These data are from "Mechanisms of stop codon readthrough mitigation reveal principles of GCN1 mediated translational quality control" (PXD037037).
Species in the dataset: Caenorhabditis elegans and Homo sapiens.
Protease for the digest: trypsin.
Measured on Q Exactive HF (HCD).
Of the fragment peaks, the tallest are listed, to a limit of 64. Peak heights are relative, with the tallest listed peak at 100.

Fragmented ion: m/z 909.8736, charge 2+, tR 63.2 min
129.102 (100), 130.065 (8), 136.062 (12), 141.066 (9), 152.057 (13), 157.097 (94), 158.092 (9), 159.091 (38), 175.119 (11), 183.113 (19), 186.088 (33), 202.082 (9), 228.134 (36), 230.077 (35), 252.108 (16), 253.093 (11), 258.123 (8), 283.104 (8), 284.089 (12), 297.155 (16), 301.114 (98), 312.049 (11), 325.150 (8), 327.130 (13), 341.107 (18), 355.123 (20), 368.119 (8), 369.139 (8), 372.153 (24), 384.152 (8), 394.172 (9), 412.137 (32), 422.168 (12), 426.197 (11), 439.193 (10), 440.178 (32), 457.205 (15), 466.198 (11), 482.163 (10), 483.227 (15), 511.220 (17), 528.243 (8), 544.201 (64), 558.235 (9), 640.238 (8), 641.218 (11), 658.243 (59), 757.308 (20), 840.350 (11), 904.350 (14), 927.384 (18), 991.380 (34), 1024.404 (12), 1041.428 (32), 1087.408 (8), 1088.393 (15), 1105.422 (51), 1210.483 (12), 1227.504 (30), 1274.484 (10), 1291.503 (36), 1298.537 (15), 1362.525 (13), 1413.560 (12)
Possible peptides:
1. GVANDAWNSM(ox)VNHDDSA - 99%
Modified residues: oxidation on M10; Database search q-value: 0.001; Organism: Caenorhabditis elegans; Precursor neutral mass: 1817.733 Da; Termini: one end was not made by the enzyme; Residues the ladder does not order: G1-V2, N4-D5, H13-A17
Marked peaks:
129.102 100 a(2)
130.065 8 none
136.062 12 none
141.066 9 none
152.057 13 none
157.097 94 b(2)
158.092 9 internal AN-CO
159.091 38 immonium W
175.119 11 none
183.113 19 none
186.088 33 internal AN
202.082 9 internal NS
228.134 36 b(3)
230.077 35 internal ND
252.108 16 internal NH
253.093 11 internal HD
258.123 8 internal AW
283.104 8 none
284.089 12 none
297.155 16 none
301.114 98 internal AND
312.049 11 none
325.150 8 b(4)-NH3
327.130 13 none
341.107 18 none
355.123 20 none
368.119 8 internal HDD
369.139 8 none
372.153 24 internal ANDA
384.152 8 none
394.172 9 none
412.137 32 none
422.168 12 none
426.197 11 none
439.193 10 b(5)-H2O
440.178 32 b(5)-NH3
457.205 15 b(5)
466.198 11 none
482.163 10 internal NHDD
483.227 15 none
511.220 17 b(6)-NH3
528.243 8 b(6)
544.201 64 y(5)
558.235 9 none
640.238 8 y(6)-H2O
641.218 11 y(6)-NH3
658.243 59 y(6)
757.308 20 y(7)
840.350 11 y(8)-CH4SO
904.350 14 y(8)
927.384 18 y(9)-CH4SO
991.380 34 y(9)
1024.404 12 none
1041.428 32 y(10)-CH4SO
1087.408 8 y(10)-H2O
1088.393 15 y(10)-NH3
1105.422 51 y(10)
1210.483 12 none
1227.504 30 y(11)-CH4SO
1274.484 10 y(11)-NH3
1291.503 36 y(11)
1298.537 15 y(12)-CH4SO
1362.525 13 none
1413.560 12 y(13)-CH4SO